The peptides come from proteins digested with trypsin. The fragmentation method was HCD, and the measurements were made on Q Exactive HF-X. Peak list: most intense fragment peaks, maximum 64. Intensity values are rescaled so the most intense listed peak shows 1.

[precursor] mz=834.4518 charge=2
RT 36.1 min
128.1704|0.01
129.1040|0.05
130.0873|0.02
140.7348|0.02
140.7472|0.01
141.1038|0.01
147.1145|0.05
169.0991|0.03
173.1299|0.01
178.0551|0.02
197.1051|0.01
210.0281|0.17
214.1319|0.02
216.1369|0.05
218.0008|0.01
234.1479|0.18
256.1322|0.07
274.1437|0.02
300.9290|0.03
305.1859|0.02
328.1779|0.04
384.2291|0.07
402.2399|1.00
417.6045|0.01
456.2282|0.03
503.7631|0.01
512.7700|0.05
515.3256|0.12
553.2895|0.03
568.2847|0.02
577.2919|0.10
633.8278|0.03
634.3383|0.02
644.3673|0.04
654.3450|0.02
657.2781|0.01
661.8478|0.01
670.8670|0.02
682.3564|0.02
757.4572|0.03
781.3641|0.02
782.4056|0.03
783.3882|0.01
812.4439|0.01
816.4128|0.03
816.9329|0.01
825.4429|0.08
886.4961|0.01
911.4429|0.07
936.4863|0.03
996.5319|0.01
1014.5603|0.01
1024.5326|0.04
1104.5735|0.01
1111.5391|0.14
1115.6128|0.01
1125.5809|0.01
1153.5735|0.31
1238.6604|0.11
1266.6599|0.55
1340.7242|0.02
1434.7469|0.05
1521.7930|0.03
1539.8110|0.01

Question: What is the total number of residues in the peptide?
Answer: It has 16 residues.

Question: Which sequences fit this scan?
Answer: GRNPQTGAEIEIPASK
Confidence: 99%

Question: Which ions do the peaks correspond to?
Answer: y4 (402.2399); b12 (1266.6599); b11 (1153.5735); y2 (234.1479); y5 (515.3256); a12 (1238.6604); b11++ (577.2919); parent-H2O++ (825.4429); b9 (911.4429); PAS internal (256.1322); y4-H2O (384.2291); y1-H2O (129.1040); b14 (1434.7469); y1 (147.1145); y2-H2O (216.1369); b10++ (512.7700); b3 (328.1779); b10 (1024.5326); y6 (644.3673); PA internal (169.0991); b9++ (456.2282); b12++ (633.8278); b8 (782.4056); b5 (553.2895); b15 (1521.7930); y7 (757.4572); b11-H2O++ (568.2847); b2 (214.1319); y3 (305.1859); y13 (1340.7242); y13++ (670.8670); b13++ (682.3564); b6 (654.3450); y1-NH3 (130.0873); y10 (1014.5603); b2-NH3 (197.1051); b10-H2O++ (503.7631); y11 (1115.6128); a11 (1125.5809); y8 (886.4961); PA-CO internal (141.1038); y10-H2O (996.5319); y13-H2O++ (661.8478)

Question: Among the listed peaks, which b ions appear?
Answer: b2, b3, b5, b6, b8, b9, b10, b11, b12, b13, b14 and b15.

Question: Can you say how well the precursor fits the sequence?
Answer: Since the calculated m/z is 834.4392, the error works out to +15.1 ppm.

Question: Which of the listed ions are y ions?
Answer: y1, y2, y3, y4, y5, y6, y7, y8, y10, y11 and y13.

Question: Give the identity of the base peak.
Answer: The ion at m/z 402.2399 is y4, corresponding to the last 4 residues (PASK), charge 1+.